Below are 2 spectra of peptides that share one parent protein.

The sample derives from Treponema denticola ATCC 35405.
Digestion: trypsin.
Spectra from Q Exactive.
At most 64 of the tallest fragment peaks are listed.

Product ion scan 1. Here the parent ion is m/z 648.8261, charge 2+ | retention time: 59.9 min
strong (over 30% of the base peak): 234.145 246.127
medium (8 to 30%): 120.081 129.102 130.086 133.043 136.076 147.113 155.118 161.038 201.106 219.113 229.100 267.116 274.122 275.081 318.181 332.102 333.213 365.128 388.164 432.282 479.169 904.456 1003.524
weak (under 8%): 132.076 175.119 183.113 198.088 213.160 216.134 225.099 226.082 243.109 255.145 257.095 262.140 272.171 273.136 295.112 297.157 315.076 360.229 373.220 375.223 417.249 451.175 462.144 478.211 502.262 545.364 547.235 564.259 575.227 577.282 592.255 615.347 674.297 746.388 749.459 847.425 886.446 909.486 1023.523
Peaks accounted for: 147.113 y1 | 234.145 y2 | 333.213 y3 | 432.282 y4 | 545.364 y5 | 749.459 y7 | 909.486 y8 | 1023.523 y9 | 274.122 b2 | 388.164 b3 | 129.102 y1-H2O | 130.086 y1-NH3 | 216.134 y2-H2O | 133.043 a1 | 246.127 a2 | 213.160 int(IV) | 275.081 int(NC[Carbamidomethyl]) | 318.181 int(GFI) | 332.102 int(NC[Carbamidomethyl]G) | 360.229 int(FIV) | 365.128 int(C[Carbamidomethyl]GF) | 417.249 int(GFIV) | 478.211 int(C[Carbamidomethyl]GFI) | 479.169 int(NC[Carbamidomethyl]GF) | 120.081 immonium F
Interpretation: C[Carbamidomethyl]LNC[Carbamidomethyl]GFIVVSK
ID confidence: almost certain

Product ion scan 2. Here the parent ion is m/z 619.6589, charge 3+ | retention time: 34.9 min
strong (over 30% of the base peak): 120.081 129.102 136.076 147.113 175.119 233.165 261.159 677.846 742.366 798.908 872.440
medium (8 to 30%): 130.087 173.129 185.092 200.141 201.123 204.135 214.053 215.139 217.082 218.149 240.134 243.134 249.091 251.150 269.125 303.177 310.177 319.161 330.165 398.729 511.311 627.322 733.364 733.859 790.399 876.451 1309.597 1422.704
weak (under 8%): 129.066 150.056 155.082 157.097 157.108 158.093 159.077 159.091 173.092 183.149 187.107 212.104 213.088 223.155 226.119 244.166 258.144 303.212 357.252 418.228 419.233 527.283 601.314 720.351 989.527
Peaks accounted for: 175.119 y1 | 303.212 y2 | 511.311 y4 | 398.729 y6++ | 527.283 y8++ | 627.322 y10++ | 677.846 y11++ | 798.908 y13++ | 872.440 y14++ | 261.159 b2 | 742.366 b12++ | 157.108 y1-H2O | 158.093 y1-NH3 | 790.399 y13-NH3++ | 733.364 b12-H2O++ | 733.859 b12-NH3++ | 233.165 a2 | 155.082 int(TA-H2O) | 173.092 int(TA) | 200.141 int(AK) | 215.139 int(IE-CO) | 243.134 int(IE) | 120.081 immonium F
Interpretation: IFIETAEQEREHAKR
ID confidence: almost certain

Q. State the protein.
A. Rubrerythrin (TDE_0434, Q73QK9).

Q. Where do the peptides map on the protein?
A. IFIETAEQEREHAKR (45-59), CLNCGFIVVSK (158-168).

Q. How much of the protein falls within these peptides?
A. Coverage by residue: 26 of 191 (14%).